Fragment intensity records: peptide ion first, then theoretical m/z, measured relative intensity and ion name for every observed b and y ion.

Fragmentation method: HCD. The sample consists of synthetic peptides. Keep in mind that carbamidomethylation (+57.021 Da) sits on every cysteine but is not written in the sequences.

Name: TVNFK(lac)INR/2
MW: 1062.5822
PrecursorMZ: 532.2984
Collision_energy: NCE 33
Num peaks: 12
175.119 18 y1
201.123 23 b2
289.162 7 y2
315.166 9 b3
375.219 3 y5^2
402.246 14 y3
462.235 9 b4
481.775 1 y7^2
602.362 22 y4
749.430 24 y5
863.473 100 y6
962.542 2 y7

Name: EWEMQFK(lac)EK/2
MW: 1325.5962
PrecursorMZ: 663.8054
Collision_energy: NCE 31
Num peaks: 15
147.113 32 y1
276.155 33 y2
316.129 34 b2
441.723 2 y6^2
445.172 15 b3
476.271 95 y3
506.244 5 y7^2
526.231 3 b7^2
599.284 9 y8^2
623.340 100 y4
751.398 63 y5
851.339 2 b6
882.439 81 y6
1011.482 77 y7
1197.561 2 y8

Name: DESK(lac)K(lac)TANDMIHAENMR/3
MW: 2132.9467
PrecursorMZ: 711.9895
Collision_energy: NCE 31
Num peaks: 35
175.119 10 y1
245.077 60 b2
306.159 5 y2
332.109 7 b3
379.174 35 y6^2
417.198 3 b6^2
420.202 13 y3
435.716 5 y7^2
501.236 8 y8^2
532.225 6 b4
549.245 26 y4
558.750 13 y9^2
615.771 21 y10^2
620.282 49 y5
651.290 48 y11^2
701.814 100 y12^2
732.341 3 b5
757.341 83 y6
757.843 1 b12^2
793.362 19 b13^2
801.872 71 y13^2
833.389 1 b6
870.425 26 y7
901.930 8 y14^2
904.426 1 b7
914.905 1 b15^2
945.446 11 y15^2
1001.466 14 y8
1116.492 10 y9
1133.496 1 b9
1230.535 10 y10
1301.573 10 y11
1402.620 7 y12
1585.716 1 b13
1602.736 3 y13

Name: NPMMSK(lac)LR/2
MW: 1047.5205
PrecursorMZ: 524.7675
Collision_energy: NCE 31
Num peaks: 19
175.119 79 y1
212.103 25 b2
288.179 1 y4^2
288.203 16 y2
343.143 19 b3
353.699 5 y5^2
381.170 2 b6^2
419.220 7 y6^2
437.712 2 b7^2
467.746 38 y7^2
474.184 2 b4
488.319 28 y3
561.216 1 b5
575.351 70 y4
706.392 100 y5
761.332 1 b6
837.432 45 y6
874.416 1 b7
934.485 11 y7

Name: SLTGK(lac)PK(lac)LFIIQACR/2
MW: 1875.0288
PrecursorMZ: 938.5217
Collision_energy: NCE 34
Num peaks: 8
175.119 51 y1
201.123 72 b2
302.171 40 b3
359.193 100 b4
559.309 24 b5
656.361 8 b6
787.940 15 y12^2
1574.872 21 y12

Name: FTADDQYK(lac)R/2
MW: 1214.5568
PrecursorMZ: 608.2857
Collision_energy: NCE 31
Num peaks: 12
175.119 100 y1
249.123 13 b2
375.235 4 y2
391.196 1 y5^2
435.187 1 b4
534.751 1 y8^2
538.298 8 y3
666.357 10 y4
781.384 12 y5
896.411 21 y6
967.448 37 y7
1068.496 8 y8